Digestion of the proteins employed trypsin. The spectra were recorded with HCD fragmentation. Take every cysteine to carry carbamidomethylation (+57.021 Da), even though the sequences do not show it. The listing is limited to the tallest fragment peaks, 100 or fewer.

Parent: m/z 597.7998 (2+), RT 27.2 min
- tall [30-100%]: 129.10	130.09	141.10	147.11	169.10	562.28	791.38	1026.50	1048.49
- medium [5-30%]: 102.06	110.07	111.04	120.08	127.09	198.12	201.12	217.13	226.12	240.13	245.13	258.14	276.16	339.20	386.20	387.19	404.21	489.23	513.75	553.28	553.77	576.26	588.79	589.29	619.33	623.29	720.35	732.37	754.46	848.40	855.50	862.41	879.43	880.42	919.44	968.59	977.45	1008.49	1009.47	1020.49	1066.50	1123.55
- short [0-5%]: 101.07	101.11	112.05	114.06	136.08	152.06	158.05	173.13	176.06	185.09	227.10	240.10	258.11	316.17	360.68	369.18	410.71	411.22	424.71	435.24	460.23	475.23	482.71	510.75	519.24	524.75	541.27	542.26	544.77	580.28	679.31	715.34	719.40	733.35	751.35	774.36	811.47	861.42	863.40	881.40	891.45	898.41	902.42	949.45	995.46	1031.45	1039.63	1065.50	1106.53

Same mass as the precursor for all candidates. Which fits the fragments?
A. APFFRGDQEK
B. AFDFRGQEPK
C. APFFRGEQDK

Option A.

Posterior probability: 99%
Annotated peaks: 101.07: imm Q | 101.11: imm K | 102.06: imm E | 120.08: imm F | 129.10: y1-H2O | 130.09: y1-NH3 | 141.10: a2 | 147.11: y1 | 169.10: b2 | 217.13: internal PF-CO | 240.10: internal QE-H2O | 245.13: internal PF | 258.11: internal QE | 258.14: y2-H2O | 276.16: y2 | 316.17: b3 | 386.20: y3-H2O | 387.19: y3-NH3 | 404.21: y3 | 460.23: b8 2+ | 513.75: y8 2+ | 519.24: y4 | 524.75: b9 2+ | 553.28: y9-H2O 2+ | 553.77: y9-NH3 2+ | 562.28: y9 2+ | 576.26: y5 | 588.79: precursor-H2O 2+ | 589.29: precursor-NH3 2+ | 619.33: b5 | 715.34: y6-NH3 | 720.35: internal PFFRGD | 732.37: y6 | 774.36: b7-NH3 | 791.38: b7 | 861.42: y7-H2O | 862.41: y7-NH3 | 879.43: y7 | 891.45: a8 | 902.42: b8-NH3 | 919.44: b8 | 1008.49: y8-H2O | 1009.47: y8-NH3 | 1020.49: a9 | 1026.50: y8 | 1048.49: b9 | 1106.53: y9-NH3 | 1123.55: y9